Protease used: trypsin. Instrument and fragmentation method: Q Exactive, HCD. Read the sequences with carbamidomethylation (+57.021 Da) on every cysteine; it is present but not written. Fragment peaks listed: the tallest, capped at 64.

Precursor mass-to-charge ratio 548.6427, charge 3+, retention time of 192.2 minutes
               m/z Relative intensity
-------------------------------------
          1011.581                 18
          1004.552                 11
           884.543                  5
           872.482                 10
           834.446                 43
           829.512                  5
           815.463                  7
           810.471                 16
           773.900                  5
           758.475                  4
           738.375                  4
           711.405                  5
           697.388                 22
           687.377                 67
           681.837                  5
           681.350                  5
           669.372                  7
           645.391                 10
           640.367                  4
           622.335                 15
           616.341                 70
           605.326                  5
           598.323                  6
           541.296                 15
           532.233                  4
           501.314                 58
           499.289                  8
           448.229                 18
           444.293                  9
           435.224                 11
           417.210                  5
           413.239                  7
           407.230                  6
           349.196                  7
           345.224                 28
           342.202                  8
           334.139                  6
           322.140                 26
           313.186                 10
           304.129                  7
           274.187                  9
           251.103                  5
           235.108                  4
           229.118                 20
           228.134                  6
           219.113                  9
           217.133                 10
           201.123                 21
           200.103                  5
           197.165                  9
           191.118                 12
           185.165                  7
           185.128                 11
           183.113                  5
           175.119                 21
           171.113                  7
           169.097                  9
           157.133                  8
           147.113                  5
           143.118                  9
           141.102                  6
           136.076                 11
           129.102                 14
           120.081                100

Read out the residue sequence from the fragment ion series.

Given a precursor m/z of 548.6427 and a charge of 3+, the neutral mass equals 1642.906 Da.

y ions read from the C-terminal end; the starting point is water plus a proton (19.018):
y1 175.119: +156.101 = R
y2 274.187: +99.068 = V
y3 345.224: +71.037 = A
y4 444.293: +99.069 = V
y5 501.314: +57.021 = G
y6 616.341: +115.027 = D
y7 687.377: +71.036 = A
y8 834.446: +147.069 = F
y10 1004.552: +170.106 = perhaps A + V, or G + L/I (order unknown)
Final y -> MH+: 639.36 = a stretch that the mass alone does not identify

b ions: N-terminus first, starting mass one proton (1.007):
b2 229.118: +228.111 = perhaps D + L/I, or E + V, or M + P (order unknown)
b3 342.202: +113.084 = L/I
b4 413.239: +71.037 = A
b5 541.296: +128.057 = Q
b6 640.367: +99.071 = V
b7 697.388: +57.021 = G
b8 810.471: +113.083 = L/I

That gives [gap 228.111]LAQVGLFADGVAVR; these steps do not settle the rest. L stands for leucine or isoleucine, which have the same mass.

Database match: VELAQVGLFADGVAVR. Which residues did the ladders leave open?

228.111 = VE (calculated 228.111)
Whole peptide: calculated 1642.904 Da, measured 1642.906.

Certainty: 99%
Peak assignments:
y1: 175.12
y2: 274.19
y3: 345.22
y4: 444.29
y5: 501.31
y6: 616.34
y7: 687.38
y8: 834.45
y10: 1004.55
b2: 229.12
b3: 342.20
b4: 413.24
b5: 541.30
b6: 640.37
b7: 697.39
b8: 810.47
y7-18: 669.37
a2: 201.12
int(GL-28): 143.12
int(LA-28): 157.13
int(GL): 171.11
int(LA): 185.13
int(FA-28): 191.12
int(AQ): 200.10
int(FA): 219.11
int(QV): 228.13
int(LAQ): 313.19
int(FAD): 334.14
Imm-F: 120.08